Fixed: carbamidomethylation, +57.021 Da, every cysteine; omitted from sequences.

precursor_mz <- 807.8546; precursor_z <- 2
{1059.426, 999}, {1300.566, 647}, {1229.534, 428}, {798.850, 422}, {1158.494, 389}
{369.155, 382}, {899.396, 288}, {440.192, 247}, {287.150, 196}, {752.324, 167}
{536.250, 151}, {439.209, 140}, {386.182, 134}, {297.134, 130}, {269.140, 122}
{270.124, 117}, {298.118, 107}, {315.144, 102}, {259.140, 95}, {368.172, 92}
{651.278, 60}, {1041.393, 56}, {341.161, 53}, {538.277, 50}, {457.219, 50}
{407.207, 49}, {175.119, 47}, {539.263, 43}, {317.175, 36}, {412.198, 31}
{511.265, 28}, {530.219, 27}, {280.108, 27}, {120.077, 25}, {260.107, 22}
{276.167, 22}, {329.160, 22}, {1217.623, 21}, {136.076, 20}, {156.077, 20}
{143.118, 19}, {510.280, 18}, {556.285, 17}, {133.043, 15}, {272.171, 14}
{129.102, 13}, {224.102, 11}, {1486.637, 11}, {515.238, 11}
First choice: QWAAVCFTDEMTR, 99%
PTMs: only the fixed ones
Chemical formula: C69H103N19O22S2
Protein: Carboxymuconolactone decarboxylase-like domain-containing protein (SMACR_06509, A0A8S8ZHJ2)
Protein positions: 283-295
Neutral mass: 1613.695 Da
Annotation: [(175.119, "y1"), (276.167, "y2"), (407.207, "y3"), (536.250, "y4"), (651.278, "y5"), (752.324, "y6"), (899.396, "y7"), (1059.426, "y8"), (530.219, "y8++"), (1158.494, "y9"), (1229.534, "y10"), (1300.566, "y11"), (1486.637, "y12"), (315.144, "b2"), (386.182, "b3"), (457.219, "b4"), (556.285, "b5"), (259.140, "y2-NH3"), (297.134, "b2-H2O"), (298.118, "b2-NH3"), (368.172, "b3-H2O"), (369.155, "b3-NH3"), (439.209, "b4-H2O"), (440.192, "b4-NH3"), (538.277, "b5-H2O"), (539.263, "b5-NH3"), (287.150, "a2"), (798.850, "p-H2O++"), (260.107, "int VC"), (329.160, "int WAA"), (133.043, "immonium C(cam)")]

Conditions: Sample source (organism): Sordaria macrospora. Digestion of the proteins employed trypsin.